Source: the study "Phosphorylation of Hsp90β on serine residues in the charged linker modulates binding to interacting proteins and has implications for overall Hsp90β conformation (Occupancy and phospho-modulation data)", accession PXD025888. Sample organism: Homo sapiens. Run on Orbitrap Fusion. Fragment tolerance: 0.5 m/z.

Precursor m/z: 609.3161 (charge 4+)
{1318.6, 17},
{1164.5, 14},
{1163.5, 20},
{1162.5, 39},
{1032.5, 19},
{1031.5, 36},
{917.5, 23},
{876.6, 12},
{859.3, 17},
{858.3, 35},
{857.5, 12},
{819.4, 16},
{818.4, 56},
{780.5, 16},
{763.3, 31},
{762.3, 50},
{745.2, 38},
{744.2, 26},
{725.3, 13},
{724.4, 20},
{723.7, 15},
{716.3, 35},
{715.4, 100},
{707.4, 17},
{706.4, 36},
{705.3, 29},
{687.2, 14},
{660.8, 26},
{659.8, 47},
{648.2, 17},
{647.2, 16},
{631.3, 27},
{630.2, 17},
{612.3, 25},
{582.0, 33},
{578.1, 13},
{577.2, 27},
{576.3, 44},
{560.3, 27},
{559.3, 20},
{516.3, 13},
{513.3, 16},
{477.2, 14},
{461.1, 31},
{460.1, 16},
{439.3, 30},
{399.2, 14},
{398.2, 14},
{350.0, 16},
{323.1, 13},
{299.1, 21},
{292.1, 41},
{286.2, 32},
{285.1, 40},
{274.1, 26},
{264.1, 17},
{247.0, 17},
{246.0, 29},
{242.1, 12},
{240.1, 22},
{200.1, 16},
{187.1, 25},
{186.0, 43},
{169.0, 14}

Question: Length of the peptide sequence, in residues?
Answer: Residues: 21.

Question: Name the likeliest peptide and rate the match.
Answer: QYGEVANLLQGVMNVLEHFHK(+8.01) (prob. 99%)

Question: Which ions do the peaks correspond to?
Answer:
a2	264.1
b2-H2O or y2-H2O	274.1
y2	292.1
y3	439.3
b4-H2O	460.1
b4-NH3	461.1
y8++	516.3
b5-NH3	560.3
y4	576.3
y9++	582.0
y10++ or b6-NH3	631.3
b6	648.2
y11++	659.8
y5	705.3
y12++	724.4
b7-H2O	744.2
b7	762.3
b7 13C	763.3
y13++	780.5
y6	818.4
y6 13C	819.4
b8-NH3	858.3
b8-NH3 13C	859.3
y7	917.5
y8	1031.5
y8 13C	1032.5
y9	1162.5
y9 13C	1163.5
y11	1318.6